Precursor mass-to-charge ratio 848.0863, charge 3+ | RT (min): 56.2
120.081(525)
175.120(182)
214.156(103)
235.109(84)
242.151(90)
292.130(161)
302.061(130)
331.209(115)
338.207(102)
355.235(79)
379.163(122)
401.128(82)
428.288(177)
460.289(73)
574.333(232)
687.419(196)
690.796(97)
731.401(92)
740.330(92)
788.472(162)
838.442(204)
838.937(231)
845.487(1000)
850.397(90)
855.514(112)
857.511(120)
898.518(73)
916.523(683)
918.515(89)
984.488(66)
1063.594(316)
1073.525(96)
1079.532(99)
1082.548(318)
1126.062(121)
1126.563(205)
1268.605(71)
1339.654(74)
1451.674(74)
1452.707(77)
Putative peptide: [Acetyl]-GFSPVRYGQC[Carbamidomethyl]WVFAGTLNTALR (probable)
Mods: acetylation on the N-terminus and carbamidomethylation on C10
Formula: C116H172N32O31S
Error: -8.5 ppm
Cleavages seen: 8 of 21
Species: Homo sapiens
Observed mass: 2541.237 Da
Residues whose order the peaks leave open: G1-V12, T19-L21
Peak identities: 175.12 [y1 +R]; 460.29 [y4 +TAL]; 574.33 [y5 +N]; 687.42 [y6 +L]; 788.47 [y7 +T]; 845.49 [y8 +G]; 916.52 [y9 +A]; 1063.59 [y10 +F]; 898.52 [y9-H2O]; 235.11 [internal-FS]; 120.08 [immonium F]

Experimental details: The sample material stems from Homo sapiens. The technique used to fragment the peptides was HCD.